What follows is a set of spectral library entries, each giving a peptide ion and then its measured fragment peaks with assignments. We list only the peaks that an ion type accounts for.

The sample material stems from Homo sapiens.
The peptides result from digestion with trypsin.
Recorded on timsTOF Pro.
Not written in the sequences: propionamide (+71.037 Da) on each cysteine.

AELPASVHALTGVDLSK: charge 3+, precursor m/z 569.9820
ion 347.230: 100 <y3>
ion 355.194: 37 <internal-PASV>
ion 369.215: 29 <internal-LPAS>
ion 395.200: 28 <internal-ASVH>
ion 462.253: 67 <y4>
ion 465.594: 176 <y14^3>
ion 492.257: 132 <internal-PASVH>
ion 520.789: 61 <y10^2>
ion 613.845: 100 <y12^2>
ion 614.343: 108 <y12^2 M+1>
ion 618.341: 57 <y6>
ion 649.358: 233 <y13^2>
ion 697.886: 999 <y14^2>
ion 719.391: 215 <y7>
ion 754.426: 270 <y15^2>
ion 832.474: 118 <y8>
ion 903.514: 277 <y9>
ion 1040.570: 236 <y10>
ion 1226.664: 30 <y12>
Probability: 0.99